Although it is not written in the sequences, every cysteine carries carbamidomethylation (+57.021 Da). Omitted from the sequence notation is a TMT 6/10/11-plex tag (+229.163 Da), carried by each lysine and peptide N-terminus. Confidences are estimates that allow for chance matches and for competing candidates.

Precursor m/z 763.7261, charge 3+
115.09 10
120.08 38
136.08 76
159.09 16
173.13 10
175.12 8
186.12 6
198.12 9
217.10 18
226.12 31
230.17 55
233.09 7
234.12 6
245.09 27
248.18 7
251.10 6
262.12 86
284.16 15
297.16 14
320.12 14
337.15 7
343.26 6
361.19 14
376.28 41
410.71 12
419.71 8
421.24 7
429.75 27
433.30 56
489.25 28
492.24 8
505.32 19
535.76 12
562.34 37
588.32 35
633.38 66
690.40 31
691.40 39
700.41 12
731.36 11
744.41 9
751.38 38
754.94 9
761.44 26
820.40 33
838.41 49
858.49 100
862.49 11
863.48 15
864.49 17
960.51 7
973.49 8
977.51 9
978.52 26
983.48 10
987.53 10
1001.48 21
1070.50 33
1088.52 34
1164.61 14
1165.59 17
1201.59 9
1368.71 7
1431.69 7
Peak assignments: 376.28 y1; 433.30 y2; 562.34 y3; 633.38 y4; 761.44 y5; 858.49 y6; 429.75 y6^2; 987.53 y7; 489.25 b3; 588.32 b4; 751.38 b5; 838.41 b6; 1001.48 b7; 1088.52 b8; 1201.59 b9; 1431.69 b11; 744.41 y5-17; 421.24 y6-17^2; 820.40 b6-18; 1070.50 b8-18; 198.12 internal PQ-28; 226.12 internal PQ; 233.09 internal YS-18; 251.10 internal YS; 297.16 internal PQA; 136.08 Y immonium; 230.17 cleaved tag
Hits:
1. SGDVYSYSITEPQAEGK (confidence 0.99)
Chemical formula: C95[13C]8H159N21[15N]2O35; Precursor error: -0.6 ppm; Matched intensity: 59%; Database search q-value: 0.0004; From protein: WD repeat domain 4 (WDR4, A0A8V0Y3X8)

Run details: The sample under study is from Gallus gallus. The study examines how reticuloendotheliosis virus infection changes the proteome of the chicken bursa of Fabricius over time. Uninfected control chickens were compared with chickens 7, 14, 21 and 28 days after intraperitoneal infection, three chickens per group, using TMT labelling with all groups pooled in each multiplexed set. Conditions of this sample: strain: specific-pathogen-free chicken; material: bursa of Fabricius; fraction: 5. Proteolytic enzyme: trypsin. Spectra from Q Exactive Plus, fragmentation method HCD.